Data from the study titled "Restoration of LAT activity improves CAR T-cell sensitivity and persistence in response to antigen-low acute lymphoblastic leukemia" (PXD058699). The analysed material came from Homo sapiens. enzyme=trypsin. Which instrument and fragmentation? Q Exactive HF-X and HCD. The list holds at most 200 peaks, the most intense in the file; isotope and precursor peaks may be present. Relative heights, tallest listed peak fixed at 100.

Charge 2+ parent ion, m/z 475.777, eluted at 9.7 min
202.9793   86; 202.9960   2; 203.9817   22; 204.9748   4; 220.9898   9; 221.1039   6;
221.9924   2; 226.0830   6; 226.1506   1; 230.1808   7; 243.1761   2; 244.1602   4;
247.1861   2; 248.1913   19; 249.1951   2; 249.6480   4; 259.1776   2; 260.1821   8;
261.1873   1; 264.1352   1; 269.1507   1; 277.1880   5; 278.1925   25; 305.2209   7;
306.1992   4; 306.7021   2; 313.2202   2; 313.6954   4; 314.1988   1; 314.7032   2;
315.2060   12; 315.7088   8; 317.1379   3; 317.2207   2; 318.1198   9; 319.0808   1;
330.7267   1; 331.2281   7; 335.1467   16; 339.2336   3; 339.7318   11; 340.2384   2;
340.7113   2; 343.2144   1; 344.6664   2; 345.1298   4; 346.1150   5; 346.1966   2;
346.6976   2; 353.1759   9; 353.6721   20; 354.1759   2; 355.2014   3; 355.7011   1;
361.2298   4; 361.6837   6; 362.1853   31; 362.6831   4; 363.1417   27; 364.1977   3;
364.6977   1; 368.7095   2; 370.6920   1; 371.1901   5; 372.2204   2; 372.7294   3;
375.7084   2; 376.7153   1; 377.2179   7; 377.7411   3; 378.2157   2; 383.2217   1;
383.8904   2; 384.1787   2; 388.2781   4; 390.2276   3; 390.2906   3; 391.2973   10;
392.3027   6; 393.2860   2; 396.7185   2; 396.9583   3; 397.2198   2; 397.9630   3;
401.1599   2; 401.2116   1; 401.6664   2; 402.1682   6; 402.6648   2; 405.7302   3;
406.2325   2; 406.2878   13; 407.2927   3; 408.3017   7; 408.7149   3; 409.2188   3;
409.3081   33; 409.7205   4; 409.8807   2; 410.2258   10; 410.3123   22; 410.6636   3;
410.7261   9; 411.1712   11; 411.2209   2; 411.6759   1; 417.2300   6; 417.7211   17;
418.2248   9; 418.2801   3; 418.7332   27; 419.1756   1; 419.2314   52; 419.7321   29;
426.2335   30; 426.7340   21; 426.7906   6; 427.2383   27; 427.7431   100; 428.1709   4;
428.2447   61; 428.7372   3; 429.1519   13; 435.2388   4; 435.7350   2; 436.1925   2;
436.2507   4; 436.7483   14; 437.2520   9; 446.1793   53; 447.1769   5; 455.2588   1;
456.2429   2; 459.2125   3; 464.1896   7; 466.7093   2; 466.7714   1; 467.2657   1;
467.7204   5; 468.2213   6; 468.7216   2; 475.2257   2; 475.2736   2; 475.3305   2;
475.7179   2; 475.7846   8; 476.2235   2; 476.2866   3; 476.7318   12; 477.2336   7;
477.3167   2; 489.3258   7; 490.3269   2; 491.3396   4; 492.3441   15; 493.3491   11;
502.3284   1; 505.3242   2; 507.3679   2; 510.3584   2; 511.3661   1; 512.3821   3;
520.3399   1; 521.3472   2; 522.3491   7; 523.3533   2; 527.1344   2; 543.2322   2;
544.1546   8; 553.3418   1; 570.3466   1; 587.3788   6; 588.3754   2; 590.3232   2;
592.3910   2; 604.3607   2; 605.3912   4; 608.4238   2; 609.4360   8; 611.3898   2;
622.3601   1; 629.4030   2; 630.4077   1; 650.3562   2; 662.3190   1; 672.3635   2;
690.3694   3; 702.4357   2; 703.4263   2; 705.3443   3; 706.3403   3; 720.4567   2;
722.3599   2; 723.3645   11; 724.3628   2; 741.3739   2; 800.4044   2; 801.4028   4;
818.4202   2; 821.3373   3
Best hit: K[Label:2H(4)]QEK[Label:2H(4)]T[Phospho]PK[Label:2H(4)], likely
Neutral mass: 949.539 Da
Fragment assignments:
y2-H2O: 230.18
b2-H2O: 243.18
b2-NH3: 244.16
y2: 248.19
y2 iso1: 249.20
y3-H3PO4: 331.23
b3-H2O: 372.22
b3: 390.23
y6^2+: 409.72
precursor-H3PO4^2+: 426.79
precursor-H2O^2+: 466.77
precursor-NH3^2+: 467.27
b4-NH3: 505.32
b4: 522.35
b4 iso1: 523.35
y5-H3PO4: 592.39
b5-H3PO4: 605.39
y5-H2O: 672.36
y5: 690.37
b6-H3PO4: 702.44
y6-H3PO4: 720.46
y6-NH3: 801.40
y6: 818.42